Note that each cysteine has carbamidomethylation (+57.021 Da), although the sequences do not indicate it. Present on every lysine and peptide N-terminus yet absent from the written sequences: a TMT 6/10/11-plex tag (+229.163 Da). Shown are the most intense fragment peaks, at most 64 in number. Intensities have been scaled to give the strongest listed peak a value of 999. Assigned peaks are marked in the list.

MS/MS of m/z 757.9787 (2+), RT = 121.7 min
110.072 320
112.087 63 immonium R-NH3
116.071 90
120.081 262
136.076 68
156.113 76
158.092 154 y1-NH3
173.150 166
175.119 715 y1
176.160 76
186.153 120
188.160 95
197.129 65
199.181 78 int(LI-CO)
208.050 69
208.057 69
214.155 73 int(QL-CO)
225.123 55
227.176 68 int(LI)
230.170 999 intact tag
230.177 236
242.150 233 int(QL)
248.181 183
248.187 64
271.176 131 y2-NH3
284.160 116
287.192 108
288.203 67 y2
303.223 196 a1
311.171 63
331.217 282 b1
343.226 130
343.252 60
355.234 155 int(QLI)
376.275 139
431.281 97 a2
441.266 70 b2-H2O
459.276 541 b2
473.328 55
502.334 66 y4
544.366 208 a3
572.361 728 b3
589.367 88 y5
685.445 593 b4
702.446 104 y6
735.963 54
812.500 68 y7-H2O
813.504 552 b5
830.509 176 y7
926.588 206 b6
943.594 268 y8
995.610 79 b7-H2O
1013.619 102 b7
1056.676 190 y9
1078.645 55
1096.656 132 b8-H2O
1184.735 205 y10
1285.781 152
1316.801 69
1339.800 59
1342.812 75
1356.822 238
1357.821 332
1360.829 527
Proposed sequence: TQLIQLSTLLR
Assignment confidence: high
Competing matches: -
PTMs: only the fixed ones | Monoisotopic mass: 1513.9395 Da | Error: +2.2 ppm | Share of listed intensity explained: 64% | Bonds covered: 9 of 10 | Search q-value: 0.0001 | From protein: TBC1 domain family member 15 (TBC1D15, Q8TC07) | Residues: 497-507 | Species: Homo sapiens

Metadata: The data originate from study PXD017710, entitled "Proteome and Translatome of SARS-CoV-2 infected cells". The sample analysed here came from Homo sapiens. Sample details: run type: fraction series; material: cells; fraction: 8. The digest was prepared with trypsin. The peptide ions were fragmented by HCD; the mass spectrometer was Q Exactive HF.